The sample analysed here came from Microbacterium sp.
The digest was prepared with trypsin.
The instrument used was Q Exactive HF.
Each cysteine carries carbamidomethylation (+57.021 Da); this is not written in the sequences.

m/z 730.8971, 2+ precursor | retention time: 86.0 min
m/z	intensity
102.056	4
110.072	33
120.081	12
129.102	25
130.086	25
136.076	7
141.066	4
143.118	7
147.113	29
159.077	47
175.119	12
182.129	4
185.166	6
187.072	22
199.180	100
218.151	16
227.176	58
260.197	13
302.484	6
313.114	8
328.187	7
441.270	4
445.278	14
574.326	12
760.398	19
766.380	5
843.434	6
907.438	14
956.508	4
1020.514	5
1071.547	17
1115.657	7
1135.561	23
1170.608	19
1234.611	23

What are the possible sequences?
LIVDLM(+15.99)WEGGIAK - confident

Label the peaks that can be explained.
[(102.056, "imm. E"), (129.102, "y(1)-H2O"), (130.086, "y(1)-NH3"), (147.113, "y(1)"), (159.077, "int EG-CO"), (187.072, "int EG"), (199.180, "a(2)"), (218.151, "y(2)"), (227.176, "b(2)"), (328.187, "int IVD"), (441.270, "b(4)"), (445.278, "y(5)"), (574.326, "y(6)"), (760.398, "y(7)"), (843.434, "y(8)-CH4SO"), (907.438, "y(8)"), (1020.514, "y(9)"), (1071.547, "y(10)-CH4SO"), (1135.561, "y(10)"), (1234.611, "y(11)")]